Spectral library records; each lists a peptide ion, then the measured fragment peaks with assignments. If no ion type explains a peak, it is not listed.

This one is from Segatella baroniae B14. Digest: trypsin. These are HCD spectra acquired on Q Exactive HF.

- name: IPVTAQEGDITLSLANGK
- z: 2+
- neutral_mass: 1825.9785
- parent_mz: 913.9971
#m/z	intensità	assegnazione
129.102	15	y1-H2O
169.133	45	int PV-CO
183.149	39	a2
197.128	39	int PV
201.123	12	int VT
204.134	34	y2
211.144	85	b2
280.165	34	int PVT-H2O
298.175	51	int PVT
301.150	31	y3-NH3
310.212	33	b3
318.177	54	y3
369.214	37	int PVTA
372.187	20	y4-NH3
389.213	66	y4
393.248	17	b4-H2O
411.260	34	b4
454.303	12	a5
464.287	21	b5-H2O
482.299	22	b5
497.272	31	int PVTAQ
502.297	35	y5
572.304	12	y6-NH3
589.330	87	y6
610.356	25	b6
626.314	27	int PVTAQE
702.414	33	y7
739.398	25	b7
803.461	65	y8
848.449	19	y17-H2O^2
848.944	25	y17-NH3^2
857.454	76	y17^2
904.989	18	precursor-H2O^2
911.446	49	b9
916.546	37	y9
1024.531	21	b10
1031.572	18	y10
1071.571	11	y11-NH3
1088.593	100	y11
1107.567	19	b11-H2O
1125.576	14	b11
1199.626	11	y12-H2O
1200.618	11	y12-NH3
1217.635	75	y12
1307.684	12	b13-H2O
1327.688	13	y13-H2O
1328.668	43	y13-NH3
1345.694	49	y13
1416.730	61	y14
1500.755	16	y15-NH3
1517.780	86	y15
1616.849	29	y16
END
Probability: 0.99

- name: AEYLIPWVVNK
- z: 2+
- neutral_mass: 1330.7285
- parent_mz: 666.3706
#m/z	intensità	assegnazione
102.055	5	imm E
129.102	4	y1-H2O
130.086	2	y1-NH3
136.076	47	imm Y
147.113	3	y1
159.092	2	imm W
173.092	17	a2
199.180	2	int LI-CO
201.087	33	b2
227.175	1	int LI
244.128	2	y2-NH3
249.160	16	int YL-CO
256.144	5	int PW-CO
261.155	10	y2
265.118	2	int EY-CO
277.154	19	int YL
284.139	23	int PW
286.153	1	int WV
293.113	4	int EY
336.159	2	a3
346.139	2	b3-H2O
360.224	17	y3
364.150	69	b3
371.716	4	y6^2
383.207	36	int PWV
388.186	3	int EYL-H2O
390.237	3	int YLI
397.223	2	int IPW
406.197	4	int EYL
449.239	13	a4
459.292	13	y4
477.234	22	b4
482.276	15	int PWVV
496.292	4	int IPWV
562.324	3	a5
590.319	2	b5
596.316	4	int PWVVN
645.372	5	y5
725.400	6	y6-NH3
742.424	100	y6
838.486	1	y7-NH3
855.508	20	y7
968.594	7	y8
1131.657	5	y9
END
Probability: 0.99

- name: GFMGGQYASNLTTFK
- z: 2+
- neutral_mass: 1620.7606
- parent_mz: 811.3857
#m/z	intensità	assegnazione
120.081	60	imm F
129.102	18	y1-H2O
130.086	14	y1-NH3
136.076	23	imm Y
147.113	25	y1
177.102	64	a2
186.087	10	int GQ
189.069	12	int MG
205.097	35	b2
207.112	26	int YA-CO
235.107	8	int YA
243.109	18	int GGQ
246.090	9	int MGG
294.181	23	y2
336.136	13	b3
393.158	9	b4
395.229	30	y3
496.276	44	y4
577.796	12	y10-H2O^2
609.359	19	y5
723.408	22	y6
794.323	7	b8-H2O
881.473	93	y8
1026.528	7	y9-H2O
1044.535	100	y9
1155.576	12	y10-NH3
1172.588	14	y10
1229.612	29	y11
1269.614	12	y12-NH3
1286.638	76	y12
1417.685	12	y13
END
Probability: 0.99

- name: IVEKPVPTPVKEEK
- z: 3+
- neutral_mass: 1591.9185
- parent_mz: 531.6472
#m/z	intensità	assegnazione
129.102	62	y1-H2O
130.086	8	y1-NH3
147.113	10	y1
169.134	29	int PV-CO
185.165	53	a2
197.129	14	int PV
213.160	26	b2
258.144	40	y2-H2O
276.156	10	y2
325.222	11	int KPV
339.203	31	int VEK-H2O
342.204	7	b3
357.212	13	int VEK
365.211	20	y6^2
387.186	8	y3-H2O
405.199	12	y3
454.266	24	int VEKP
455.259	9	y8-H2O^2
464.258	13	y8^2
523.321	11	int PTPVK
525.641	8	precursor-H2O^3
533.294	25	y4
553.322	9	y10-H2O^2
583.309	11	int PVKEE
617.360	8	y11-H2O^2
626.368	8	y11^2
632.363	12	y5
652.366	8	int PTPVKE
666.418	30	b6
681.888	11	y12-H2O^2
690.890	8	y12^2
711.405	7	y6-H2O
729.415	100	y6
740.421	10	y13^2
830.465	11	y7
864.520	7	b8
909.500	13	y8-H2O
927.518	47	y8
1105.626	9	y10-H2O
1123.629	34	y10
END
Probability: 0.99

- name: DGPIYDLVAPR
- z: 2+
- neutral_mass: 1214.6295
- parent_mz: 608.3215
#m/z	intensità	assegnazione
86.097	7	imm L/I
88.040	1	a1
127.086	2	int GP-CO
136.076	3	imm Y
145.061	1	a2
155.081	5	int GP
173.055	1	b2
175.119	6	y1
183.149	46	int PI-CO
211.144	9	int PI
242.113	2	a3
252.098	12	b3-H2O
255.145	9	y2-NH3
268.165	3	int GPI
270.108	28	b3
272.171	14	y2
326.181	4	y3-NH3
328.185	2	int DLV
343.208	23	y3
355.197	17	a4
365.182	3	b4-H2O
374.208	2	int PIY
383.192	5	b4
392.182	3	int IYD
399.222	1	int DLVA
442.277	19	y4
489.233	5	int PIYD
518.260	2	a5
522.297	6	y9^2
546.254	2	b5
555.361	38	y5
602.319	1	int PIYDL
643.269	1	b6-H2O
670.388	51	y6
815.437	1	y7-H2O
833.451	100	y7
946.534	16	y8
1043.590	2	y9
END
Probability: 0.99